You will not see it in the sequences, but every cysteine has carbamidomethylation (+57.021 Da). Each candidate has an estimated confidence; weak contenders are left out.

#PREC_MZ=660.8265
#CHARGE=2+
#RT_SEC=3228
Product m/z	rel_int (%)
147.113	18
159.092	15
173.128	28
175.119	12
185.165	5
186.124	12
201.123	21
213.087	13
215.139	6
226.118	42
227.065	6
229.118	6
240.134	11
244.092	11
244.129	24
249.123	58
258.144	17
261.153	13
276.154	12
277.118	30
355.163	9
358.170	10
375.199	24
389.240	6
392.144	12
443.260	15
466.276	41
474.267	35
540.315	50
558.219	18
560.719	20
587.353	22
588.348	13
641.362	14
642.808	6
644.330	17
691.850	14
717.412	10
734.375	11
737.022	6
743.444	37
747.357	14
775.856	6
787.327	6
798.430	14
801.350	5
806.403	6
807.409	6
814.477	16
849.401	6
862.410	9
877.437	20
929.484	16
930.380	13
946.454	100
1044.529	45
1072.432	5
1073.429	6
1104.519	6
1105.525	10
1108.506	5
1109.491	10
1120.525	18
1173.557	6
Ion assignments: y1 147.113, y2 261.153, y3 375.199, y4 474.267, y5 587.353, y7 743.444, y8 814.477, y10 1044.529, b2 277.118, b3 392.144, b9 946.454, y2-NH3 244.129, y3-NH3 358.170, a2 249.123, N[Deamidated]AG internal 244.092
Candidates, best first: {"FEDN[Deamidated]AGVIVNNK": "99%"}
Elemental formula: C57H89N15O21
Monoisotopic mass: 1319.6357 Da
Error: +2.0 ppm
From protein: Large ribosomal subunit protein uL14 (RPL23, P62829)
Residues: 98-109
Organism: Homo sapiens
Residues the ladder does not order: F1-E2, G6-V7

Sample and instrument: The sample was obtained from Homo sapiens. Sample details: strain: NB4; material: cells; medium: RPMI-1640; method: label-free nanoLC-MS/MS, Q Exactive, Top10 HCD. How were the ions fragmented? By HCD.